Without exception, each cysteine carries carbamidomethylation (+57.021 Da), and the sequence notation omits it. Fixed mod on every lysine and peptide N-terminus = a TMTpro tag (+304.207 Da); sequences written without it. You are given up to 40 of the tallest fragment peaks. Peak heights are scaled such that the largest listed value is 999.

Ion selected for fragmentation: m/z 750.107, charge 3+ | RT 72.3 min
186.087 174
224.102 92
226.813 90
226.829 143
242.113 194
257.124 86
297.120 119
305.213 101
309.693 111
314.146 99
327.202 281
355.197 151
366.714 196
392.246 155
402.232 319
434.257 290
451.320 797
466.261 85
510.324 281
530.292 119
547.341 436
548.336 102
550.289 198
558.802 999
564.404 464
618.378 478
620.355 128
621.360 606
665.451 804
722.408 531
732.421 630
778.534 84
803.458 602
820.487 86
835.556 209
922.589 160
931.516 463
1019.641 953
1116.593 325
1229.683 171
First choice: EIANAQQGLPSGITLK (confidence 99%)
Modifications: only the fixed ones | Explained intensity: 65% | Backbone bonds with an ion: 14 of 15 | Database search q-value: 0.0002 | Precursor neutral mass: 2247.299 Da
Interpreted peaks: int AN at 186.09 | int PSG-H2O at 224.10 | int PSG at 242.11 | int QQ at 257.12 | intact tag at 305.21 | int NAQ at 314.15 | int GLPS at 355.20 | b1 at 434.26 | y1 at 451.32 | y7^2 at 510.32 | b2 at 547.34 | y2 at 564.40 | b3 at 618.38 | y3 at 665.45 | b4 at 732.42 | y4 at 778.53 | b5 at 803.46 | y5 at 835.56 | y6 at 922.59 | b6 at 931.52 | y7 at 1019.64 | b8 at 1116.59 | b9 at 1229.68

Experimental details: Proteins were proteolysed with trypsin. The data come from Orbitrap Fusion Lumos.